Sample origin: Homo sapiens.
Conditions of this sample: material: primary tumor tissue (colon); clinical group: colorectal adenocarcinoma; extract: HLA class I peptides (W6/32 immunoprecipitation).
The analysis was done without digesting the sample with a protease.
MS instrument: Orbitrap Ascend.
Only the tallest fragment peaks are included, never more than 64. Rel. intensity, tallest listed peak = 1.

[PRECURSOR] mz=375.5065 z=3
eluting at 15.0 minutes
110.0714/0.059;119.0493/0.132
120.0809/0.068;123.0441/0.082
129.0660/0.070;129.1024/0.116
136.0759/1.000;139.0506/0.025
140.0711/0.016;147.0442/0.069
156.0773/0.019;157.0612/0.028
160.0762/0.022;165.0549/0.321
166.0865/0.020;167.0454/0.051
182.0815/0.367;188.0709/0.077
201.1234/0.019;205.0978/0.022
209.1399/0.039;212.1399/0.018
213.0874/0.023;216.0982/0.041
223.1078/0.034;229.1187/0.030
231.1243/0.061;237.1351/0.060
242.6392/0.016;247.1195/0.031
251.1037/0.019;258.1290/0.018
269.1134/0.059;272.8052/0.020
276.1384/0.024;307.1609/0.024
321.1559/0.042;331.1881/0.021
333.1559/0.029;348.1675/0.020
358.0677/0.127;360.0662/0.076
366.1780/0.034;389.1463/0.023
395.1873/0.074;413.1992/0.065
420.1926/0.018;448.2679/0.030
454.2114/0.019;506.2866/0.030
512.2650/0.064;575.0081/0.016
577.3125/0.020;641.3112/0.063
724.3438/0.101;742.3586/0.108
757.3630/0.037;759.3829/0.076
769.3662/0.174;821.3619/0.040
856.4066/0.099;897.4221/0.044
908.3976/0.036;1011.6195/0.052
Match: M(+15.99)KHVETNSY (prob. 0.99)
Mods: oxidation on M1
Molecular formula: C47H73N13O17S
Bonds covered: 7 of 8
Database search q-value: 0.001
Source protein: Villin-1 (VIL1, P09327)
Species: Homo sapiens
Residues the ladder does not order: M1-K2
Identified fragments: imm. H = 110.07, imm. Y = 136.08, y1 = 182.08, VE-CO internal = 201.12, HV-CO internal = 209.14, b2-CH4SO = 212.14, TN internal = 216.10, VE internal = 229.12, HV internal = 237.14, y2-H2O = 251.10, b2-H2O = 258.13, y2 = 269.11, b2 = 276.14, b5²⁺ = 321.16, HVE-H2O internal = 348.17, HVE internal = 366.18, b3-H2O = 395.19, b3 = 413.20, b7-NH3²⁺ = 420.19, b4-CH4SO = 448.27, b4 = 512.27, b5-CH4SO = 577.31, b5 = 641.31, b6-H2O = 724.34, b6 = 742.36, b7 = 856.41